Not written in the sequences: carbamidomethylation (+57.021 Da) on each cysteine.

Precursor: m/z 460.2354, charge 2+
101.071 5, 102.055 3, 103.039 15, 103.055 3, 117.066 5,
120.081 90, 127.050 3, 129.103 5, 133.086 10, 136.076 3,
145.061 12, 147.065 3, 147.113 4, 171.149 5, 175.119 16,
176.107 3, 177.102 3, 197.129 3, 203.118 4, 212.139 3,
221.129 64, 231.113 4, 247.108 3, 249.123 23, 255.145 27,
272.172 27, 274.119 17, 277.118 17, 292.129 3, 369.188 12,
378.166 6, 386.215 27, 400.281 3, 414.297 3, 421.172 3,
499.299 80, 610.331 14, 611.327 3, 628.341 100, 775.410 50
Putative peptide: [+43.0058]-TFEINPR
Confidence: 90%
Mods: carbamylation on the N-terminus | Formula: C40H62N12O13 | Monoisotopic mass: 918.4559 Da | Matched intensity: 77% | Cleavages seen: 6 of 6 | Protein: Endoplasmin (Hsp90b1, P08113) | Residues: 684-690 | Taxon: Mus musculus | Precursor neutral mass: 918.456 Da
Peak labels:
102.055  immonium E
117.066  a1
120.081  immonium F
145.061  b1
175.119  y1
249.123  internal-FE-CO
255.145  y2-NH3
272.172  y2
274.119  b2-H2O
277.118  internal-FE
292.129  b2
369.188  y3-NH3
386.215  y3
421.172  b3
499.299  y4
610.331  y5-H2O
628.341  y5
775.410  y6

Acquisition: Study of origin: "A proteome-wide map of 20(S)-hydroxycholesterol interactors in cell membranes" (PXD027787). In terms of species, the sample is from Mus musculus. Biotinylated probe pulldowns from NIH3T3 cell lysates; on-bead reduction, alkylation and trypsin digestion; C18 stage-tip desalting; TMT6/TMT10 labelling or label-free; Orbitrap Eclipse with real-time search and Q Exactive HF. Conditions of this sample: strain: NIH3T3; material: cell lysate; extract: biotinylated 20(S)-hydroxycholesterol probe pulldown. Digest: trypsin. MS/MS fragmentation: HCD.